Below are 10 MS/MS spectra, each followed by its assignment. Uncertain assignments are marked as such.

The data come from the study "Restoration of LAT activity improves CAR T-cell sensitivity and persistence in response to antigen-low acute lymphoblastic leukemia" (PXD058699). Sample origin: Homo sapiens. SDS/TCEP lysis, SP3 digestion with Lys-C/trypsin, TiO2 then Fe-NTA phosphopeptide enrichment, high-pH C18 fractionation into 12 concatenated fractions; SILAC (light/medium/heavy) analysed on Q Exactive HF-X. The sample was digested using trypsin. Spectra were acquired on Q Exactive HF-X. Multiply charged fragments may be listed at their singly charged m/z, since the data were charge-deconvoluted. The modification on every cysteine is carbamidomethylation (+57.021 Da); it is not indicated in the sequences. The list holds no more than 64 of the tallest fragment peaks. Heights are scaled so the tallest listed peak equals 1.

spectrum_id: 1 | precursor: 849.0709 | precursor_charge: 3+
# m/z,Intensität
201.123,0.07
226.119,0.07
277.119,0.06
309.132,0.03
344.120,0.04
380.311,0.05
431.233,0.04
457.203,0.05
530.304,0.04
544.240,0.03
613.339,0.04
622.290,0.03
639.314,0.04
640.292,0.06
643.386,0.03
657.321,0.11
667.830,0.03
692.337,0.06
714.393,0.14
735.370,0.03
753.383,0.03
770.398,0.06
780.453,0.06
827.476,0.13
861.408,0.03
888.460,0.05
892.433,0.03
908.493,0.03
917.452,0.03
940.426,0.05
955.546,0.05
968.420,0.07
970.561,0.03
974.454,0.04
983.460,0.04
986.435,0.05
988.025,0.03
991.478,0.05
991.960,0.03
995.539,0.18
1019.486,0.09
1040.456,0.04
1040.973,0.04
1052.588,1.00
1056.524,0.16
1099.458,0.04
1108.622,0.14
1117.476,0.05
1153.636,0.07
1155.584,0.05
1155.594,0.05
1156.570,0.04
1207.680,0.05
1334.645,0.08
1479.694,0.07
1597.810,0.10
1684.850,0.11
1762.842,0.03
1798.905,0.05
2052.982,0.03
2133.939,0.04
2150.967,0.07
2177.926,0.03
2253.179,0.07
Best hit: EQTLHT[Phospho]PVMM[Oxidation]QTPQLTSTIMR[Label:13C(6)]
Probability correct: 75%
Runners-up: EQT[Phospho]LHTPVMM[Oxidation]QTPQLTSTIMR[Label:13C(6)] 15%
Peak annotations, assuming the first:
613.339: y5
692.337: b6-H3PO4
714.393: y6
827.476: y7
888.460: b8-H3PO4
968.420: b8-H2O
986.435: b8
1052.588: y9
1099.458: b9-H2O
1117.476: b9
1153.636: y10

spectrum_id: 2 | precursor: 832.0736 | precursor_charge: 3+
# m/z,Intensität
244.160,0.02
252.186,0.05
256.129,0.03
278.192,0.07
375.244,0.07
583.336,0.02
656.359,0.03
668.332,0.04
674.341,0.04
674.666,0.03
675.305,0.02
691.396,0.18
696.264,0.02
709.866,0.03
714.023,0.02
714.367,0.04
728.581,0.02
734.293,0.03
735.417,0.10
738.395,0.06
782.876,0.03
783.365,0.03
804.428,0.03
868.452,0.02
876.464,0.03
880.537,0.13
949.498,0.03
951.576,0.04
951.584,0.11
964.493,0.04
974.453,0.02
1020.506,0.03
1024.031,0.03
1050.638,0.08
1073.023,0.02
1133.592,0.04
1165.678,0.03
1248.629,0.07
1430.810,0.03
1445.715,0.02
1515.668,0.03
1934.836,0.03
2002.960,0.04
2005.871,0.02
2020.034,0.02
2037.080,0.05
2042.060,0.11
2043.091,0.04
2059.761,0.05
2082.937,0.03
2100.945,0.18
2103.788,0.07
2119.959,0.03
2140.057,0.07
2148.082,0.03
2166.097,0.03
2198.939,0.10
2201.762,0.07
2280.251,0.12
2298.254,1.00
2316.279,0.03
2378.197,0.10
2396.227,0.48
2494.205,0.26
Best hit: K[Label:2H(4)]ESK[Label:2H(4)]EEET[Phospho]S[Phospho]IDVAGK[Label:2H(4)]PNEVTK[Label:2H(4)]
Probability correct: 80%
Runners-up: K[Label:2H(4)]ES[Phospho]K[Label:2H(4)]EEETS[Phospho]IDVAGK[Label:2H(4)]PNEVTK[Label:2H(4)] 5%; none of these 15%
Peak annotations, assuming the first:
244.160: b2-H2O
252.186: y2
583.336: y11²⁺
691.396: y6
714.367: y13-H2O²⁺
868.452: b7
880.537: y8
951.576: y9
1050.638: y10
1073.023: b19-H3PO4²⁺
1165.678: y11
2494.205: prec

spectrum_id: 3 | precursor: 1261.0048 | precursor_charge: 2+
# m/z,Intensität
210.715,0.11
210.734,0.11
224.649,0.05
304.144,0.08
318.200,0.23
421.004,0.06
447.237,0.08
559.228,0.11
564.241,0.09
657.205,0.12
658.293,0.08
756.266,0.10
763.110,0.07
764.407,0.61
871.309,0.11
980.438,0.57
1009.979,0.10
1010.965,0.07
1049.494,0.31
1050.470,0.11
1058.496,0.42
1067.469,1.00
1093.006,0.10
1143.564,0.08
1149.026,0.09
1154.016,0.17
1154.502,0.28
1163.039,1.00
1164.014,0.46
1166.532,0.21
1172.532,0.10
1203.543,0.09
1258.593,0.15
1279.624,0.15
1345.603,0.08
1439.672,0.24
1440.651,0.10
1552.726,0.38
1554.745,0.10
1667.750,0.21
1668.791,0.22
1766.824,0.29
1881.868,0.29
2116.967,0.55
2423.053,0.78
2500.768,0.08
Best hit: S[Phospho]AS[Phospho]PHDVDLCLVSPCEFEHR[Label:13C(6)]
Probability correct: 99%
Molecular formula: C93[13C]6H153N29O40P2S2
Precursor mass error: +0.1 ppm
Bond coverage: 13 of 19
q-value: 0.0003
Peak annotations:
318.200: y2
447.237: y3
564.241: internal PHDVD
657.205: b6-H3PO4
756.266: b7-H3PO4
871.309: b8-H3PO4
980.438: y7
1009.979: y16²⁺
1049.494: y17-H2O²⁺
1058.496: y17²⁺
1067.469: y8
1093.006: y18-H3PO4²⁺
1166.532: y9
1279.624: y10
1439.672: y11
1552.726: y12
1667.750: y13
1766.824: y14
1881.868: y15

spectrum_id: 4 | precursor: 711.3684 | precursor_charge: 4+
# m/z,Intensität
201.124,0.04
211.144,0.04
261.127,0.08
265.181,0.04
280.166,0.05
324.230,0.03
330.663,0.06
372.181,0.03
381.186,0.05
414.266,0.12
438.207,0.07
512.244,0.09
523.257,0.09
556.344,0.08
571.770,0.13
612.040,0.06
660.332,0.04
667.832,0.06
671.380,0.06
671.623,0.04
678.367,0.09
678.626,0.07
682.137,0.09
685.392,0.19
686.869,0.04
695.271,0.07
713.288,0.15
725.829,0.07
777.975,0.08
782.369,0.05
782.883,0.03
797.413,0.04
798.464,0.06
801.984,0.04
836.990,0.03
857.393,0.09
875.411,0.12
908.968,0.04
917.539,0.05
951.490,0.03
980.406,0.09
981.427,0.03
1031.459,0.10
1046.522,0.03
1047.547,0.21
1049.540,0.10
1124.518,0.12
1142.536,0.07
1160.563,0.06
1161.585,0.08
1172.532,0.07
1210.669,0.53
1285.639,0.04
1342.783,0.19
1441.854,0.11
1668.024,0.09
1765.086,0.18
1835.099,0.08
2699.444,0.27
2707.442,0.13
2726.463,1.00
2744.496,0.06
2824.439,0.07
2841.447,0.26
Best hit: R[Label:13C(6)]TGSDHTNPTS[Phospho]PLLVK[Label:2H(4)]PSDLLEENK[Label:2H(4)]
Probability correct: 80%
Runners-up: R[Label:13C(6)]TGSDHTNPT[Phospho]SPLLVK[Label:2H(4)]PSDLLEENK[Label:2H(4)] 10%
Peak annotations, assuming the first:
265.181: y2
330.663: b6²⁺
372.181: b7-H2O²⁺
381.186: b7²⁺
438.207: b8²⁺
523.257: b5
571.770: b11-H3PO4²⁺
660.332: b18³⁺
686.869: prec-H3PO4⁴⁺
725.829: b13²⁺
782.369: b14²⁺
801.984: y14²⁺
857.393: b8-H2O
875.411: b8
951.490: y8
1142.536: b11-H3PO4

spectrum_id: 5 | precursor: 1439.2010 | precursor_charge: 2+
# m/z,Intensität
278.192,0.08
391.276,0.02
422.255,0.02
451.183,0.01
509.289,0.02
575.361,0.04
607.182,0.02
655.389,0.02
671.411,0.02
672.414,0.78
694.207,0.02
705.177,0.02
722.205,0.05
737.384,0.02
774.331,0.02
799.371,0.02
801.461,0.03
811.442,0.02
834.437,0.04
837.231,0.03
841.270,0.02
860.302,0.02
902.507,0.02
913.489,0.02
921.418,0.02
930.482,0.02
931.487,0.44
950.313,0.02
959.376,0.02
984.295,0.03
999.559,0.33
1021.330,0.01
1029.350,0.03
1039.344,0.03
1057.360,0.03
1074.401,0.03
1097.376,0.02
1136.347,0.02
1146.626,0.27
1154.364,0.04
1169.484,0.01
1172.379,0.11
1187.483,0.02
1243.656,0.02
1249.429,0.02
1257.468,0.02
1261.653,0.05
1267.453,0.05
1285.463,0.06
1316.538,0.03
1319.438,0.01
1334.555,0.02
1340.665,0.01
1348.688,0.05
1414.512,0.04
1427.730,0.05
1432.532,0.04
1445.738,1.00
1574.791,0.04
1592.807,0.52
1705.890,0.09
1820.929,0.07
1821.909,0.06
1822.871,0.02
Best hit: EAEALLQSMGLTPES[Phospho]PIVPPPMSPSSK[Label:2H(4)]
Probability correct: 45%
Runners-up: EAEALLQSMGLT[Phospho]PESPIVPPPMSPSSK[Label:2H(4)] 10%; none of these 45%
Peak annotations, assuming the first:
422.255: y4
509.289: y5
737.384: y7
834.437: y8
931.487: y9

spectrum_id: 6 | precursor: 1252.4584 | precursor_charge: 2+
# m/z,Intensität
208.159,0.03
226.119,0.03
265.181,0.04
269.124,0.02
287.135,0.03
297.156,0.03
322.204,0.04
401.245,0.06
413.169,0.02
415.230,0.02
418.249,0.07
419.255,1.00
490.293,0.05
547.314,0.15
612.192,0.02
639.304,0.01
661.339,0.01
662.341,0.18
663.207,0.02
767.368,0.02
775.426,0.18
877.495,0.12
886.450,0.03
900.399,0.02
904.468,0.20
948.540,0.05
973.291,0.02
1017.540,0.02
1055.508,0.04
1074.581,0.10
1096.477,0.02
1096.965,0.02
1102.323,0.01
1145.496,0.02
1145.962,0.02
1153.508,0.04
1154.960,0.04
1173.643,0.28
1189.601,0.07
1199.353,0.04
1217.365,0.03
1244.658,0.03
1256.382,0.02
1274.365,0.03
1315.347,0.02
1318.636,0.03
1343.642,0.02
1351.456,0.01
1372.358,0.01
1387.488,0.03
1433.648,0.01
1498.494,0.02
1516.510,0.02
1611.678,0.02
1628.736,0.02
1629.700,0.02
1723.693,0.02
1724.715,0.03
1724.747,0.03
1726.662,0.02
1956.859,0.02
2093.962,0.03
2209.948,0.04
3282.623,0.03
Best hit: CSSSSGGGS[Phospho]S[Phospho]GDEDGLELDGAPGGGK[Label:2H(4)]
Probability correct: 10%
Runners-up: CS[Phospho]SSSGGGS[Phospho]SGDEDGLELDGAPGGGK[Label:2H(4)] 10%; CS[Phospho]SSSGGGSS[Phospho]GDEDGLELDGAPGGGK[Label:2H(4)] 10%; CSSS[Phospho]SGGGS[Phospho]SGDEDGLELDGAPGGGK[Label:2H(4)] 10%; none of these 60%
Peak annotations, assuming the first:
208.159: y2
226.119: internal GAP
265.181: y3
269.124: internal PGGG
322.204: y4
419.255: y5
490.293: y6
547.314: y7
662.341: y8
775.426: y9
886.450: y10-H2O
904.468: y10
1074.581: y12
1189.601: y13
1318.636: y14

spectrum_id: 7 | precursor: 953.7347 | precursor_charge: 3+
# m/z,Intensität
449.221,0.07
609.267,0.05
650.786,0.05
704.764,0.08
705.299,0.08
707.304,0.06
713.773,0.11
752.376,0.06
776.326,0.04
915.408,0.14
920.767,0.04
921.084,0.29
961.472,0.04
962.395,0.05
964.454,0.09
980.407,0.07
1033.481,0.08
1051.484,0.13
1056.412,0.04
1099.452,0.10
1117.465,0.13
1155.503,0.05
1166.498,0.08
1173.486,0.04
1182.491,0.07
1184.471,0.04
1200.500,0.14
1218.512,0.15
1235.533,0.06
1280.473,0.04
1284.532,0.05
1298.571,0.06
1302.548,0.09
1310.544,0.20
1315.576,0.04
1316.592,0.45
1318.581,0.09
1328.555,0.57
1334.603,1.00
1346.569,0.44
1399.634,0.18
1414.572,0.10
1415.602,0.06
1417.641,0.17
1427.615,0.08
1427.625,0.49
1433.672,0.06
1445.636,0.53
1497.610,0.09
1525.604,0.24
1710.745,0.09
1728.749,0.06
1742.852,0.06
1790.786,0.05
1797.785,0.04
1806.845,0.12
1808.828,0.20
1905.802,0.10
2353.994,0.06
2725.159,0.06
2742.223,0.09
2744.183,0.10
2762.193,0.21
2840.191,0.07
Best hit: R[Label:13C(6)]GGGDEESGEHT[Phospho]QVPADSPDSQEEQK[Label:2H(4)]
Probability correct: 75%
Runners-up: R[Label:13C(6)]GGGDEES[Phospho]GEHTQVPADSPDSQEEQK[Label:2H(4)] 10%; none of these 15%
Peak annotations, assuming the first:
449.221: b5
704.764: b13-H2O²⁺
707.304: b7
713.773: b13²⁺
752.376: y6
776.326: b8-H2O
921.084: prec-H3PO4³⁺
962.395: b10-H2O
964.454: y8
980.407: b10
1033.481: y9-H2O
1051.484: y9
1099.452: b11-H2O
1117.465: b11
1200.500: b12-H3PO4
1280.473: b12-H2O
1316.592: y12-H2O
1328.555: b13-H3PO4
1334.603: y12
1427.625: b14-H3PO4
1433.672: y13
1497.610: a14
1525.604: b14
1710.745: b17-H3PO4
1797.785: b18-H3PO4
2353.994: b23-H3PO4

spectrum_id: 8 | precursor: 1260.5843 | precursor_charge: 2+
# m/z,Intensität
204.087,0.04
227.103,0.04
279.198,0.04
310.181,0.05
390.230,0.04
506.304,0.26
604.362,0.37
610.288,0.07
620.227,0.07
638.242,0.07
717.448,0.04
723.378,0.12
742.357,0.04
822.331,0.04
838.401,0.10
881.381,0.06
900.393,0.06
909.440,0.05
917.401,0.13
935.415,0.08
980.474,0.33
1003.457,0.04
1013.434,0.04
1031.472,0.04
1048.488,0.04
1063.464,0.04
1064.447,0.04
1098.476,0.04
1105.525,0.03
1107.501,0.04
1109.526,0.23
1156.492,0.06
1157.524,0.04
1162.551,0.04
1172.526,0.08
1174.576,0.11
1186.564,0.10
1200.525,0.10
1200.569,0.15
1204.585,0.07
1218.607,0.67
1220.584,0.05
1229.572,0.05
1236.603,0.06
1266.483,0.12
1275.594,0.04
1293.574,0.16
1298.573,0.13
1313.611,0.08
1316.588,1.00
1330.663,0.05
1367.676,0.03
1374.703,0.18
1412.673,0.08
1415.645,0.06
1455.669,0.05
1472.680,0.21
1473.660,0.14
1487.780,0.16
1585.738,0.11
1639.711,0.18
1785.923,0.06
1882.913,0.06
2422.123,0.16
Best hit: SFNSDSPSIIGVPSETQTS[Phospho]PVER[Label:13C(6)]
Probability correct: 80%
Runners-up: SFNSDSPSIIGVPSETQT[Phospho]SPVER[Label:13C(6)] 5%; none of these 15%
Peak annotations, assuming the first:
310.181: y2
506.304: y4
620.227: b6-H2O
638.242: b6
822.331: b8
917.401: b9-H2O
935.415: b9
1003.457: y8
1031.472: b10-NH3
1048.488: b10
1105.525: b11
1186.564: b12-H2O
1204.585: b12
1218.607: y11-H3PO4
1298.573: y11-H2O
1316.588: y11
1374.703: y13-H3PO4
1415.645: y12
1455.669: y13-NH3
1472.680: y13
1487.780: y14-H3PO4
1585.738: y14
1882.913: y17

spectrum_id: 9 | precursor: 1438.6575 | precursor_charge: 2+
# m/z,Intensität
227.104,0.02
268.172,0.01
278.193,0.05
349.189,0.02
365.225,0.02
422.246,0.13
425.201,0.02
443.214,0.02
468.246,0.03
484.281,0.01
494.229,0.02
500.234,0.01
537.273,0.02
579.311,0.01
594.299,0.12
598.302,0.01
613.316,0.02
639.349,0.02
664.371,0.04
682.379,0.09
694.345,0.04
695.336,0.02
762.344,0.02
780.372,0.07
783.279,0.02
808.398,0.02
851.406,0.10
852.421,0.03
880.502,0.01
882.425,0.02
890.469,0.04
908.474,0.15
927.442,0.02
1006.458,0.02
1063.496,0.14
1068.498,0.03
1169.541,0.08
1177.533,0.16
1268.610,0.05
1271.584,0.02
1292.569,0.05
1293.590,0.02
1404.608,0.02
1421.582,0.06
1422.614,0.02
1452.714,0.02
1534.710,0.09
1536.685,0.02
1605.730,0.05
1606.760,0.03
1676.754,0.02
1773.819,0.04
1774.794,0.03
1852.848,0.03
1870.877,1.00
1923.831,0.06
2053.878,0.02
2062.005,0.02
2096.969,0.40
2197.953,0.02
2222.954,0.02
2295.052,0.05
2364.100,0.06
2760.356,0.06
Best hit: ITSIS[Phospho]PTPEPPAALEDNPDAWGDGSPR[Label:13C(6)]
Probability correct: 85%
Runners-up: ITS[Phospho]ISPTPEPPAALEDNPDAWGDGSPR[Label:13C(6)] 5%
Molecular formula: C115[13C]6H185N32O47P
Precursor mass error: -0.1 ppm
Bond coverage: 17 of 26
Peak annotations, assuming the first:
227.104: internal PE
278.193: y2
365.225: y3
422.246: y4
484.281: b5-H3PO4
537.273: y5
579.311: internal PPAALE
594.299: y6
682.379: b7-H3PO4
762.344: b7-H2O
780.372: y7
851.406: y8
908.474: b9-H3PO4
927.442: y18-NH3²⁺
1006.458: b9
1063.496: y10
1177.533: y11
1271.584: b12
1292.569: y12
1421.582: y13
1534.710: y14
1605.730: y15
1676.754: y16
1773.819: y17
1852.848: y18-H2O
1870.877: y18
2096.969: b20
2295.052: y22
2364.100: y23-H3PO4

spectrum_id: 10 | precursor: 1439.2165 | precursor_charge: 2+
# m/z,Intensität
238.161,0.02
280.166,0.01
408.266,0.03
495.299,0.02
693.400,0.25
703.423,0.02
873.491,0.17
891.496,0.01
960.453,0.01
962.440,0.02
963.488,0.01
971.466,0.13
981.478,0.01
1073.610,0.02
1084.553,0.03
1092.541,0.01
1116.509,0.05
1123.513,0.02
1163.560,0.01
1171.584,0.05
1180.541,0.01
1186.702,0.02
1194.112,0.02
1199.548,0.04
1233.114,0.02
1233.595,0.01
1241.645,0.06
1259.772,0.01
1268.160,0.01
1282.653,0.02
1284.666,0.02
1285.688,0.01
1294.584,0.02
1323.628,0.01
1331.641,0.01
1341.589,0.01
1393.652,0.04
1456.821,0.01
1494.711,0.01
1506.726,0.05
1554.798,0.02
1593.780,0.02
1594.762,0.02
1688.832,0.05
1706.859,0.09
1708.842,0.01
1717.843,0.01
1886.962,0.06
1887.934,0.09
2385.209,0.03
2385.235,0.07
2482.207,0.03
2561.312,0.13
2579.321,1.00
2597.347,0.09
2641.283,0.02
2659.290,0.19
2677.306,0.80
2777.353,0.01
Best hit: VTPPPGSGPQNQYGNVLSLPT[Phospho]PTSGLGR[Label:13C(6)]
Probability correct: 98%
Molecular formula: C116[13C]6H196N35O43P
Precursor mass error: +0.7 ppm
Bond coverage: 11 of 27
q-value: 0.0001
Peak annotations:
238.161: y2
280.166: b3-H2O
408.266: y4
495.299: y5
693.400: y7
873.491: y9-H3PO4
971.466: y9
1073.610: y11-H3PO4
1084.553: y10
1171.584: y11
1233.595: y24-NH3²⁺
1241.645: y25-H3PO4²⁺
1284.666: y12
1323.628: b13
1456.821: y15-H3PO4
1494.711: b15
1554.798: y15
1593.780: b16
1688.832: b17-H2O
1706.859: b17
2385.235: y24-H3PO4
2579.321: y26-H3PO4
2659.290: y26-H2O
2677.306: y26